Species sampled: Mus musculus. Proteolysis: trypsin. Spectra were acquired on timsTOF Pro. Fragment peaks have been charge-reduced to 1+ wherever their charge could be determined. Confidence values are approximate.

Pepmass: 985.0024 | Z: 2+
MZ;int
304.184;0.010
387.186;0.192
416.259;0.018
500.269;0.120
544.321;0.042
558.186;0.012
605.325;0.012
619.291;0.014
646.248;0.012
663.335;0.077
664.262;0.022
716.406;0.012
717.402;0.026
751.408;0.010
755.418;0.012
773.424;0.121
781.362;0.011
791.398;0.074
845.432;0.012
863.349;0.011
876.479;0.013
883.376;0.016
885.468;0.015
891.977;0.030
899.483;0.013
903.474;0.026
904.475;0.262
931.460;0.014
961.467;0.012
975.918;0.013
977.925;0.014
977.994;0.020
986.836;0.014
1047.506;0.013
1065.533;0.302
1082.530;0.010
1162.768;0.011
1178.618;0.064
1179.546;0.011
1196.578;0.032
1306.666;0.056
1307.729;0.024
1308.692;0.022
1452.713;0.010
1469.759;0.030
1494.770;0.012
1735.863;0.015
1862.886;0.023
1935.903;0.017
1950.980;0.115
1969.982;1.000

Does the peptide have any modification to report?
Yes, as follows: lactylation on K3.

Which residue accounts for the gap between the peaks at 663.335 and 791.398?
A gap of 128.063 fits glutamine (Q), residue mass 128.059.

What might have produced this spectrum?
DAK[+72.0211]IYQIYEGTAQIQR
Reliability: highly likely, 90%

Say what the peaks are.
y3+: 416.259
y4+: 544.321
y6+: 716.406
y7+: 773.424
y9+: 1065.533
y10+: 1178.618
y11+: 1306.666
y12+: 1469.759
y14++: 891.977
b3+: 387.186
b4+: 500.269
b5+: 663.335
b6+: 791.398
b7+: 904.475
b9+: 1196.578
y7-H2O+: 755.418
y9-H2O+: 1047.506
y12-NH3+: 1452.713
b9-NH3+: 1179.546
a7+: 876.479
int. K[+72.0211]IYQ: 605.325

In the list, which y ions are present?
y3, y4, y6, y7, y9, y10, y11, y12 and y14.

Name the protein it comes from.
Medium-chain specific acyl-CoA dehydrogenase, mitochondrial (Acadm, P45952), residues 393 to 408.

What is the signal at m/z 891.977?
m/z 891.977 represents y14++, namely the last 14 residues (KIYQIYEGTAQIQR), charge 2+.